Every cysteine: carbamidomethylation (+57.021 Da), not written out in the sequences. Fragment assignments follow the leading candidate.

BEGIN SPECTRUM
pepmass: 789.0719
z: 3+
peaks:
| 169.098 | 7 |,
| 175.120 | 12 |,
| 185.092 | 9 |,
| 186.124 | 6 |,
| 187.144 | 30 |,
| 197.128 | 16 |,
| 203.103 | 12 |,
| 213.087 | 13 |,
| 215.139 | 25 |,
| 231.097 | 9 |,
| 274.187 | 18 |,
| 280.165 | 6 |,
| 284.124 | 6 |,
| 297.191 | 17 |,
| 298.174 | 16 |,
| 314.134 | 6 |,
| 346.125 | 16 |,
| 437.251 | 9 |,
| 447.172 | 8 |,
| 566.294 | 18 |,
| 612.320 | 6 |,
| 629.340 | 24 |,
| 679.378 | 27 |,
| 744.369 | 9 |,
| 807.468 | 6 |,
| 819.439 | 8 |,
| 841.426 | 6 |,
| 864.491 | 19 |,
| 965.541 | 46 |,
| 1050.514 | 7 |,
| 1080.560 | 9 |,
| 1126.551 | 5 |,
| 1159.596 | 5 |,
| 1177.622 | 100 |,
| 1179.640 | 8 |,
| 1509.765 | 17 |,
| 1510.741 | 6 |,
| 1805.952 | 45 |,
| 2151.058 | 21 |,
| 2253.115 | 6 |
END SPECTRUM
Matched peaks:
1177.622 y10
965.541 y8
1805.952 y16
187.144 a2
679.378 y5
215.139 b2
629.340 PAKGFQ internal
2151.058 y19
864.491 y7
566.294 y4
1509.765 y13
297.191 PAK internal
298.174 b3-18
197.128 b2-18
346.125 TED internal
213.087 DP internal
175.120 y1
203.103 TT internal
185.092 DP-28 internal
437.251 y3
231.097 TE internal
1080.560 y9
819.439 y14(2+)
447.172 TTED internal
169.098 PA internal
284.124 DPA internal
186.124 KG internal
314.134 PDT internal
807.468 y6
1159.596 y10-18
1126.551 y20(2+)
Putative peptide: ITTEDPAKGFQPDTGKLEVYR
Probability: 99%
Modifications: none | Theoretical neutral mass: 2364.1961 Da | Mass error: -1.0 ppm | Cleavages seen: 14 of 20 | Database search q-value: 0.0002

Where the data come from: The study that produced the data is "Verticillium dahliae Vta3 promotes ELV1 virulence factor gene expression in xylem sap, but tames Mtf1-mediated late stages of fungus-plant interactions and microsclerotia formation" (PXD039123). Species: Verticillium dahliae JR2. Sample details: strain: JR2; material: mycelium; medium: potato dextrose medium; time: 5 days growth; extract: GFP-Trap pull-down eluate. Digest: trypsin. Analysis was carried out on Q Exactive HF. Peaks come from MaxQuant's processed lists, in which most multiply charged fragments are given as 1+.